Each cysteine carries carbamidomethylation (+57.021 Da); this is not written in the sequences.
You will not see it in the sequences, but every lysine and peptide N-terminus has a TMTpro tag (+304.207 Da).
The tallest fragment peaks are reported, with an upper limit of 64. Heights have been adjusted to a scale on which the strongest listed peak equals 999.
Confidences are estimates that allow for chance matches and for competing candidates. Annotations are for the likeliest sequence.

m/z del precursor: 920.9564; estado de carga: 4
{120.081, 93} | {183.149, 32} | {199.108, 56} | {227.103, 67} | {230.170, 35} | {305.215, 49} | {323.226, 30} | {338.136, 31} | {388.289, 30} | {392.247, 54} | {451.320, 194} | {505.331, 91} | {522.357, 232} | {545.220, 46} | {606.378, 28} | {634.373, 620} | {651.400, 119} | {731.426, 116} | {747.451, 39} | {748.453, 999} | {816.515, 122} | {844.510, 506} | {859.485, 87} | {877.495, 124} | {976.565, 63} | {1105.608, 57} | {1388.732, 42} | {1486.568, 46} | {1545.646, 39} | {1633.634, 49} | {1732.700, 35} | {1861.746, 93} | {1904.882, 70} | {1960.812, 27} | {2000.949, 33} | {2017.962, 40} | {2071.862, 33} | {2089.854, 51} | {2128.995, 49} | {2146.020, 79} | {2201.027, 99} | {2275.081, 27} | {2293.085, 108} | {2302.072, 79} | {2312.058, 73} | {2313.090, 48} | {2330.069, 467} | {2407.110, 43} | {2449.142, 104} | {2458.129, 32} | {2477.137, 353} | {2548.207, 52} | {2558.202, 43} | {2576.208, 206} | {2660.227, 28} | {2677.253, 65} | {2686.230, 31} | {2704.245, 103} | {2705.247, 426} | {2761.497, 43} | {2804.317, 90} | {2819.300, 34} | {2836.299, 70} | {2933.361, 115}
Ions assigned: y1 +K (451.320) | y2 +A (522.357) | y3 +E (651.400) | y4 +P (748.453) | y5 +E (877.495) | y6 +V (976.565) | y7 +E (1105.608) | y14 (1904.882) | y15 +L (2017.962) | y17 +GA (2146.020) | y18 +F (2293.085) | b1 +S (392.247) | b2 +L (505.331) | b3 +E (634.373) | b4 +P (731.426) | b5 +L (844.510) | b11 (1388.732) | b17 (2000.949) | b19 +EA (2201.027) | b20 +E (2330.069) | b21 +F (2477.137) | b22 +V (2576.208) | b23 +E (2705.247) | b24 +V (2804.317) | b25 +E (2933.361) | y5-H2O (859.485) | y17-NH3 (2128.995) | y18-H2O (2275.081) | y24-H2O (2819.300) | b20-H2O (2312.058) | b22-H2O (2558.202) | a3 (606.378) | a5 (816.515) | a20 (2302.072) | a21 (2449.142) | a22 (2548.207) | a23 (2677.253) | internal EP-CO (199.108) | internal EP (227.103) | internal PSSGTD (545.220) | imm(F) (120.081) | tag ion (305.215)
Putative peptide: SLEPLPSSGTDFGALGEEAEFVEVEPEAK + a calcium ion in place of two protons (+37.947 Da) (site open)
Assignment confidence: fairly confident
Competing matches: nothing close
Protein: Sorting and assembly machinery component 50 homolog (Samm50, Q6AXV4); Protein's organism: Rattus norvegicus

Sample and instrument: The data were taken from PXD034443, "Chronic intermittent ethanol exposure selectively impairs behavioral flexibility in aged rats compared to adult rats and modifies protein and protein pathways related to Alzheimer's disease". This sample is of Rattus norvegicus origin. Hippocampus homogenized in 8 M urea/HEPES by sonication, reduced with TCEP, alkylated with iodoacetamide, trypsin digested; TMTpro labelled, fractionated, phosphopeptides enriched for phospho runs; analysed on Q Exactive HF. Sample conditions: material: hippocampus; time: aged (70 weeks old at start); tmt mix: ethanol gavage and water gavage rats; fraction: 13. Proteins were proteolysed with trypsin. Instrument | Q Exactive HF.